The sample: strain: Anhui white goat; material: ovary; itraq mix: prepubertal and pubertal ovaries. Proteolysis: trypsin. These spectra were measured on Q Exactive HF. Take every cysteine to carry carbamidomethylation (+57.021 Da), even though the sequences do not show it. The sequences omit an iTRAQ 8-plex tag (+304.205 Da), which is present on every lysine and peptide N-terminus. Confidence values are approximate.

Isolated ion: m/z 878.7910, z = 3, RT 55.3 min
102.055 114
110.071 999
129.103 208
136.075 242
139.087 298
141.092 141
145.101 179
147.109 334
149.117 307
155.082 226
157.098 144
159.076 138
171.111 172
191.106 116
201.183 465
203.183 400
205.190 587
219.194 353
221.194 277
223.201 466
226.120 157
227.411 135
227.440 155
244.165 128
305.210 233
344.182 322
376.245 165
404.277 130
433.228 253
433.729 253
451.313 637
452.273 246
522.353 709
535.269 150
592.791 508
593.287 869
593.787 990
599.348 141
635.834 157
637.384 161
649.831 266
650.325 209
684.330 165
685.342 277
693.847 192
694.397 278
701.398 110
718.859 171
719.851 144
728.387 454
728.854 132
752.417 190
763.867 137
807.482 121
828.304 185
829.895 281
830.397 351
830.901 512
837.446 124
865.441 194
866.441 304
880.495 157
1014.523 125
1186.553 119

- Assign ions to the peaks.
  {"y1": 451.31, "y2": 522.35, "y3": 637.38, "y4": 694.40, "y5": 807.48, "b1": 452.27, "b2": 599.35, "b3": 728.39, "b4": 865.44, "b4^2": 433.23, "b6^2": 535.27, "b7^2": 592.79, "a4": 837.45, "immonium E": 102.06, "immonium H": 110.07, "intact tag": 305.21, "b4^2 M+1": 433.73}

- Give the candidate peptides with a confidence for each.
  #1 FFEHFGDLSSADAVLGN[+0.9840]AK [99%]

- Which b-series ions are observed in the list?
  b1, b2, b3, b4, b6 and b7.

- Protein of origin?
  Hemoglobin subunit beta-C (HBBC, P02078), residues 37 to 55.

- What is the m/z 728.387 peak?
  m/z 728.387 is assigned as b3, that is, the first 3 residues (FFE), charge 1+.

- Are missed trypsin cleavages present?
  No.